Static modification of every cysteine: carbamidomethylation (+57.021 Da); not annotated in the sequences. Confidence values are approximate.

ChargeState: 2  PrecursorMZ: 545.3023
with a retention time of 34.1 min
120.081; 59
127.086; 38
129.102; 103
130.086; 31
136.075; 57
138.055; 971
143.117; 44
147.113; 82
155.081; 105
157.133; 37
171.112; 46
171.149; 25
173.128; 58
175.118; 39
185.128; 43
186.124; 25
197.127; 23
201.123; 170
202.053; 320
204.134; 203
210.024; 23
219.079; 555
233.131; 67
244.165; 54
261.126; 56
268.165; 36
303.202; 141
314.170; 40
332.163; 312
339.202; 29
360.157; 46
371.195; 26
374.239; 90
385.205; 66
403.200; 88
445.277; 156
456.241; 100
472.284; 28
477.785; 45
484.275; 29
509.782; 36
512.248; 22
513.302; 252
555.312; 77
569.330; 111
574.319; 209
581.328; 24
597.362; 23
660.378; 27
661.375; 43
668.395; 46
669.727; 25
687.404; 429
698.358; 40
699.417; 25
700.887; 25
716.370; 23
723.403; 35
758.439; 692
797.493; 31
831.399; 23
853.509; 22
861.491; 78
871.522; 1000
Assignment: AM(ox)LALEAAVGK
Match probability: 99%
Theoretical neutral mass: 1088.5900 Da; Share of listed intensity explained: 67%
Assigned peaks: y1-H2O (129.102) | y1-NH3 (130.086) | int. AV-CO (143.117) | y1 (147.113) | b2-CH4SO (155.081) | int. LA-CO (157.133) | int. AV (171.112) | int. LA (185.128) | y2-H2O (186.124) | y2 (204.134) | b2 (219.079) | int. M(ox)L-CO (233.131) | int. M(ox)L (261.126) | b3-CH4SO (268.165) | y3 (303.202) | int. ALE (314.170) | b3 (332.163) | b4-CH4SO (339.202) | int. EAAV (371.195) | y4 (374.239) | int. ALEA (385.205) | b4 (403.200) | y5 (445.277) | y10-CH4SO 2+ (477.785) | y10 2+ (509.782) | precursor-CH4SO 2+ (513.302) | y6 (574.319) | b6-CH4SO (581.328) | y7 (687.404) | b7-H2O (698.358) | b7 (716.370) | b8-CH4SO (723.403) | y8 (758.439) | y9-H2O (853.509) | y9 (871.522)

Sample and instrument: Protein digestion was performed with trypsin. Instrument: LTQ Orbitrap Elite (fragmentation by HCD).